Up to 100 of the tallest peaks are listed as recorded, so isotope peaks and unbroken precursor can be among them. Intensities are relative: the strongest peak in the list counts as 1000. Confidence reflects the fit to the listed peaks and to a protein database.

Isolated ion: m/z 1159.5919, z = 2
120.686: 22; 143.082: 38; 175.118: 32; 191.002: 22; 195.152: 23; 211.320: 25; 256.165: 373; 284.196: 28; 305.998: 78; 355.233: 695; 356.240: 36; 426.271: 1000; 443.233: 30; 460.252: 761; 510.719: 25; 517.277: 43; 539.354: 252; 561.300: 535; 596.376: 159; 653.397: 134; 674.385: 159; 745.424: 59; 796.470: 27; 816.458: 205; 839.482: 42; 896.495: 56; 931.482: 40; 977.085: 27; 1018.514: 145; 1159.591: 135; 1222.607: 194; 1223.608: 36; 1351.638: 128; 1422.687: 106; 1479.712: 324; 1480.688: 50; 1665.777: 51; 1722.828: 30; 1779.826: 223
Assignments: 175.118 y1, 460.252 y4, 561.300 y5, 674.385 y6, 745.424 y7, 816.458 y8, 931.482 y9, 1018.514 y10, 1222.607 y12, 1351.638 y13, 1422.687 y14, 1479.712 y15, 1665.777 y16, 1722.828 y17, 1779.826 y18, 143.082 b1, 256.165 b2, 355.233 b3, 426.271 b4, 539.354 b5, 596.376 b6, 653.397 b7, 839.482 b8, 896.495 b9, 1159.591 p^2, 284.196 int(IVA), 356.240 b3 M+1, 1223.608 y12 M+1
Suggested sequence: (carb)-VIVAIGGWGAEGFSDAALTPTSR
How sure: 0.90
Elemental formula: C103H160N28O33 | Monoisotopic mass: 2317.1703 Da | Share of listed intensity explained: 94% | Bonds covered: 19 of 22 | Protein match: Peroxiredoxin (cotE, Q18BV5) | Protein positions: 438-460 | Species: Clostridioides difficile | Measured neutral mass: 2317.169 Da | Order taken from the database: G12-F13, P20-S22

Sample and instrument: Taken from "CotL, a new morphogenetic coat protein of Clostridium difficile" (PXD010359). In terms of species, the sample is from Clostridioides difficile 630. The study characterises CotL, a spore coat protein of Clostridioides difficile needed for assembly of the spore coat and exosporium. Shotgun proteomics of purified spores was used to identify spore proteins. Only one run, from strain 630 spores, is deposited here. Sample details: strain: 630; material: spores; extract: total spore proteins, urea 8 M. Cleaved with trypsin. Spectra were recorded on Q Exactive HF using HCD fragmentation.